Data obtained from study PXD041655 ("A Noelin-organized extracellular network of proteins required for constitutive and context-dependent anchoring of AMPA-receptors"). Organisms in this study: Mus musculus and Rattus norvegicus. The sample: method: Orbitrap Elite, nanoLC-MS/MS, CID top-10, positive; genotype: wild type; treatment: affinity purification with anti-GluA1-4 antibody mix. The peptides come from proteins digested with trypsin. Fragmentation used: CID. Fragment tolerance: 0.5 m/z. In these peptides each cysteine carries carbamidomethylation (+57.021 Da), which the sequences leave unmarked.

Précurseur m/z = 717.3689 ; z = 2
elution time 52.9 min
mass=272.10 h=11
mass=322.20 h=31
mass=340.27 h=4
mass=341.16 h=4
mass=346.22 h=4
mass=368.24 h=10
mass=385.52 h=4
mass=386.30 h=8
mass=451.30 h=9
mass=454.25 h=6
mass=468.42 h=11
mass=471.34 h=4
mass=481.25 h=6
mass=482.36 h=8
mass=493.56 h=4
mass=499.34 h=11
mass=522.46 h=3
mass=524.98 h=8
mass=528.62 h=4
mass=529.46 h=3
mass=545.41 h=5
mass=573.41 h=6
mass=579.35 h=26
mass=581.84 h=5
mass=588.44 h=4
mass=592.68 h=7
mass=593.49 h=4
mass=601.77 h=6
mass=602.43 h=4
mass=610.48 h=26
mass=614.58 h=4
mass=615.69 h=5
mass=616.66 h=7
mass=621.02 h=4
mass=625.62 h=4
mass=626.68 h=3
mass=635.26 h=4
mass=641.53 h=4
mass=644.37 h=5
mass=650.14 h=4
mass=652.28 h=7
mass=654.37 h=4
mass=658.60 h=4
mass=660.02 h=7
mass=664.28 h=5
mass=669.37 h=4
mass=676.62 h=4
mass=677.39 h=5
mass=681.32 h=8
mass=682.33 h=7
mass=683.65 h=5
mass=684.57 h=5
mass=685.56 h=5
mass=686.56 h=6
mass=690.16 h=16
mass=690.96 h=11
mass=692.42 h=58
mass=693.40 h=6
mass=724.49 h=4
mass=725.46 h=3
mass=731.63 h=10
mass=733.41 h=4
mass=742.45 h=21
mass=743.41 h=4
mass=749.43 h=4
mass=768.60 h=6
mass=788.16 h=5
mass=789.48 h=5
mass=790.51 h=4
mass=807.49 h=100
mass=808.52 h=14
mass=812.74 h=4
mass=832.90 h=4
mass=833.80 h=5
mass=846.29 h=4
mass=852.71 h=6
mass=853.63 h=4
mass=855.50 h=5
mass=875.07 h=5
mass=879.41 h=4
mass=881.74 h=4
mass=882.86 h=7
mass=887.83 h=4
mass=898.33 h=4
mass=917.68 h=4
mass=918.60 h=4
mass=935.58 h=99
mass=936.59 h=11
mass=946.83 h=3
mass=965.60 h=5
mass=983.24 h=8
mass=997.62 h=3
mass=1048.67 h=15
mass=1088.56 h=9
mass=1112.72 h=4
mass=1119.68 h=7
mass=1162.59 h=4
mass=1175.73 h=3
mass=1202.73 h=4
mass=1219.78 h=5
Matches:
1. (+27.99)-SVGNIKDIQEFR (50%)
2. S(+27.99)VGNIKDIQEFR (40%)
Organism: Mus musculus
Peaks accounted for for the leading candidate: y6 807.49 | y7 935.58 | y5 692.42 | y2 322.20 | y4 579.35 | y10^2 or b6-NH3 610.48 | b7 742.45 | y8 1048.67 | y6+i 808.52 | y7^2 468.42 | y7+i 936.59 | b5 499.34 | b3 272.10 | b4-H2O 368.24 | y3 451.30 | b5-NH3 482.36 | b4 386.30 | y5+i 693.40 | b5-H2O 481.25 | b8 855.50 | b9-H2O 965.60 | y10 1219.78 | y6-H2O 789.48 | b10 1112.72 | y10-NH3 1202.73 | b7-H2O 724.49 | y9 1162.59 | a5 471.34 | b7+i 743.41